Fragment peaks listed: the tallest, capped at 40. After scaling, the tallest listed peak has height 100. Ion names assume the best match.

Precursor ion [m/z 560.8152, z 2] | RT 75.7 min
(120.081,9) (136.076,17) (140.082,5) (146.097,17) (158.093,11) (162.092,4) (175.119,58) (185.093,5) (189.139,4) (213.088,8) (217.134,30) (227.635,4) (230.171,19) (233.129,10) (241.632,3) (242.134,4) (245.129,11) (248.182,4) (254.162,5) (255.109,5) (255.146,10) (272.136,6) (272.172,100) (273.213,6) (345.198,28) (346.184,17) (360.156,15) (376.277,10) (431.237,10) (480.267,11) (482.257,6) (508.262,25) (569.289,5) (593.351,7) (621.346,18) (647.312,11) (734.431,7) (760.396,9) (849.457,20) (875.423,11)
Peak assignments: 175.119 is y1, 272.172 is y2, 345.198 is b1, 508.262 is b2, 621.346 is b3, 734.431 is b4, 849.457 is b5, 158.093 is y1-NH3, 254.162 is y2-H2O, 255.146 is y2-NH3, 242.134 is y4-NH3++, 480.267 is a2, 593.351 is a3, 185.093 is int. DP-CO, 213.088 is int. DP, 136.076 is imm. Y, 230.171 is cleaved tag
Top hit: [+229.1629]-DYIIDPR
Confidence: 0.99
Theoretical neutral mass: 1119.6127 Da; Precursor mass error: +2.8 ppm; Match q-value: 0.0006; From protein: Neuronal cell adhesion molecule (Nrcam, Q810U4); Protein positions: 49-55; Order not shown by the fragments: none

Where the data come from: The sample under study is from Mus musculus. Triton X-100 insoluble spinal cord fraction, EasyPep trypsin/Lys-C digestion, TMT labelling, pooled, high-pH reversed-phase fractionation into 8 fractions, 135 min nanoLC gradient, Orbitrap Fusion Lumos, MS2 at 50k resolution. Proteins were subjected to digestion with trypsin. The experiment used Orbitrap Fusion Lumos as its mass spectrometer.